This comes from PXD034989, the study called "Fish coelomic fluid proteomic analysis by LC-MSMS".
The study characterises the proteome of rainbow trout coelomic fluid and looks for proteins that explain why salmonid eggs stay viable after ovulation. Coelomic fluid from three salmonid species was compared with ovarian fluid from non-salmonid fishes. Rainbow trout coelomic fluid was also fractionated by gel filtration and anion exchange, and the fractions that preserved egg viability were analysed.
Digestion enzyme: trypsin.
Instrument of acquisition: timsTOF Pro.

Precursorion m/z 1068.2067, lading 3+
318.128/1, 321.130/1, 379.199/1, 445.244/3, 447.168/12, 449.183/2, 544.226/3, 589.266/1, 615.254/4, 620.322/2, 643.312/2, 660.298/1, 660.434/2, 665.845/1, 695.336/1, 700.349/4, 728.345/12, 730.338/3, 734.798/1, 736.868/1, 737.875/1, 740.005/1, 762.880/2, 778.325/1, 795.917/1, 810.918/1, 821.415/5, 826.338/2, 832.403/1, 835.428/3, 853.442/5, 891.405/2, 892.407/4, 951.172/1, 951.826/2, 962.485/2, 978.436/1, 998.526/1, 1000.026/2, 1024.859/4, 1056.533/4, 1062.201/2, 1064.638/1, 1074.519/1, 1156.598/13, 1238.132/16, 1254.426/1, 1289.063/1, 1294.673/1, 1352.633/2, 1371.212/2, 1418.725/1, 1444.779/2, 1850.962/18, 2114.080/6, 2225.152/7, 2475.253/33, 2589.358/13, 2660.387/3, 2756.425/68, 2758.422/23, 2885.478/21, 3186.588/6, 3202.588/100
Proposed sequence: MWEPAIYSLNFPLPAAYQEKPPAPTNEK (0.90)
Mods: none; Molecular formula: C150H220N34O42S; Precursor mass error: +4.3 ppm; Intensity explained: 75%; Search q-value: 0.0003
Marked peaks: [(853.442, "y(8)"), (736.868, "y(13)(2+)"), (1850.962, "y(17)"), (1056.533, "y(19)(2+)"), (2225.152, "y(20)"), (1156.598, "y(21)(2+)"), (2475.253, "y(22)"), (1238.132, "y(22)(2+)"), (1294.673, "y(23)(2+)"), (2756.425, "y(25)"), (2885.478, "y(26)"), (318.128, "b(2)"), (447.168, "b(3)"), (544.226, "b(4)"), (615.254, "b(5)"), (728.345, "b(6)"), (891.405, "b(7)"), (978.436, "b(8)"), (1352.633, "b(11)"), (835.428, "y(8)-H2O"), (700.349, "a(6)"), (1062.201, "precursor-H2O(3+)"), (3202.588, "precursor"), (445.244, "internal PAIY"), (660.298, "internal PAAYQE")]